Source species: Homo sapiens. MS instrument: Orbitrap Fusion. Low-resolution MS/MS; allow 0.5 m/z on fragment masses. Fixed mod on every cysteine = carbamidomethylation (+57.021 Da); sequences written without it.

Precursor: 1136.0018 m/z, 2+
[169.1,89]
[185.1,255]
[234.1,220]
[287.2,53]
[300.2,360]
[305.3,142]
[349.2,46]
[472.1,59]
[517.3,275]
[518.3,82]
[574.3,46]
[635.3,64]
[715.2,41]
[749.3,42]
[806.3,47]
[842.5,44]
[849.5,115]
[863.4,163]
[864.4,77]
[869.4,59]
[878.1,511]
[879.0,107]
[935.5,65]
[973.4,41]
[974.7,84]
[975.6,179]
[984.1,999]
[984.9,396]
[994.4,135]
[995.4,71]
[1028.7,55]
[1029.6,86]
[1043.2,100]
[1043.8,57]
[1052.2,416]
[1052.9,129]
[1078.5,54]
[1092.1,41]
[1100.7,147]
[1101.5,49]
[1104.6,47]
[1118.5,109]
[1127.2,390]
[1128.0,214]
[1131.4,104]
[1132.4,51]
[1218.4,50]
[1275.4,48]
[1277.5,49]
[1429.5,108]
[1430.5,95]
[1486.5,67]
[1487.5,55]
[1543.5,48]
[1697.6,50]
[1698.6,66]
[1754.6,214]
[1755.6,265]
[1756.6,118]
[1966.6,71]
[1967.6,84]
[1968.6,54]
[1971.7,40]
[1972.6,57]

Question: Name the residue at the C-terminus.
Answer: Arginine (R)

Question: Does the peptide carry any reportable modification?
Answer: Yes, the peptide is modified: a heavy SILAC label on K3 and a heavy SILAC label on R24.

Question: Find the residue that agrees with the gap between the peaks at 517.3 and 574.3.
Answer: The spacing comes out at 57.0. That corresponds to glycine (G), residue mass 57.0.

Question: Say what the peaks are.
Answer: 169.1 -> b2, 185.1 -> y1, 287.2 -> b3-H2O, 300.2 -> y2, 305.3 -> b3, 472.1 -> y4, 517.3 -> b5, 518.3 -> b5 M+1, 574.3 -> b6, 635.3 -> y5, 715.2 -> y14^2, 749.3 -> y6, 806.3 -> y7, 842.5 -> b10, 849.5 -> y18^2, 863.4 -> y8, 864.4 -> y8 M+1, 878.1 -> y19^2, 935.5 -> y20^2, 984.1 -> y21^2, 994.4 -> y9, 995.4 -> y9 M+1, 1043.2 -> y22-H2O^2, 1052.2 -> y22^2, 1100.7 -> y23^2, 1127.2 -> p-H2O^2, 1128.0 -> p-NH3^2, 1131.4 -> y10, 1132.4 -> y10 M+1, 1218.4 -> y11, 1275.4 -> y12, 1277.5 -> b15, 1429.5 -> y14, 1430.5 -> y14 M+1, 1486.5 -> y15, 1487.5 -> y15 M+1, 1543.5 -> y16, 1697.6 -> y18, 1698.6 -> y18 M+1, 1754.6 -> y19, 1755.6 -> y19 M+1, 1971.7 -> b22, 1972.6 -> b22 M+1

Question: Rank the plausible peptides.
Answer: APK(+8)PDGPGGGPGGSHMGGNYGDDR(+10)
Reliability: confident, 99%
Competing matches: none in contention

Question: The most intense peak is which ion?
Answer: The signal at m/z 984.1 corresponds to y21^2, namely the last 21 residues (PDGPGGGPGGSHMGGNYGDDR), charge 2+.